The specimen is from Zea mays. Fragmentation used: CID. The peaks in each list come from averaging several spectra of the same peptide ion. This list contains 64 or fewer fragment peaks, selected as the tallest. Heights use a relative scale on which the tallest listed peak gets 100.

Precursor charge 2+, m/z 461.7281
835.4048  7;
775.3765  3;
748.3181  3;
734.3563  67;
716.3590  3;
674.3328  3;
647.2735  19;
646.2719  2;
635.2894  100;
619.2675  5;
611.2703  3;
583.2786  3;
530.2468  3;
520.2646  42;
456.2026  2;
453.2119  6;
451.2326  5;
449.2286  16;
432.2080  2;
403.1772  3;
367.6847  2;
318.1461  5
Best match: STVDAHHR [firm, 99%]
Elemental formula: C37H59N15O13
Backbone bonds with an ion: 7 of 7
Fragment matches: 318.1461 -> y5(2+); 367.6847 -> y6(2+); 403.1772 -> b4; 432.2080 -> y3-NH3; 449.2286 -> y3; 453.2119 -> prec-NH3(2+); 456.2026 -> b5-H2O; 520.2646 -> y4; 583.2786 -> a6; 611.2703 -> b6; 635.2894 -> y5; 716.3590 -> y6-H2O; 734.3563 -> y6; 748.3181 -> b7; 835.4048 -> y7